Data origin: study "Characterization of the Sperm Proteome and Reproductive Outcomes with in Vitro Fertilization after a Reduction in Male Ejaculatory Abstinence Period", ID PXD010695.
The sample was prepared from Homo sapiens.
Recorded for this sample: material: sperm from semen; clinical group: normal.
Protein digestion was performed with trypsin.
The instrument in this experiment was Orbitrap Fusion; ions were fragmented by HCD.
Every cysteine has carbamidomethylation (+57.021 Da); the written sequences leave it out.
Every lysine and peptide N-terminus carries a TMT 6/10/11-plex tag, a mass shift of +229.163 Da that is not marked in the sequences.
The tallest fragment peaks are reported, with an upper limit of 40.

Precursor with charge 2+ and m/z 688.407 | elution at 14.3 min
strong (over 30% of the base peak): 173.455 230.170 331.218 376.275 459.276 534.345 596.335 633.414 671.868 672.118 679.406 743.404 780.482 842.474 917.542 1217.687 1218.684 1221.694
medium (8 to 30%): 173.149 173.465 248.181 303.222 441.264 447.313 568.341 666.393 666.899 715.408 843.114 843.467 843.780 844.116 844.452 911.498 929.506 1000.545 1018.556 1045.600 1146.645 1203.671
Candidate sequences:
1) TQHFVSAK 99%
Monoisotopic mass: 1374.8025 Da; Matched intensity: 58%; Backbone bonds with an ion: 7 of 7; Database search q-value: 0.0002; From protein: Tissue alpha-L-fucosidase (FUCA1, P04066); Protein positions: 203-210; Protein's organism: Homo sapiens; Observed mass: 1374.799 Da
Annotation: 230.170 (tag ion), 303.222 (a1), 331.218 (b1), 376.275 (y1), 441.264 (b2-H2O), 447.313 (y2), 459.276 (b2), 534.345 (y3), 568.341 (a3), 596.335 (b3), 633.414 (y4), 679.406 (parent-H2O(2+)), 715.408 (a4), 743.404 (b4), 780.482 (y5), 842.474 (b5), 911.498 (b6-H2O), 917.542 (y6), 929.506 (b6), 1000.545 (b7), 1045.600 (y7)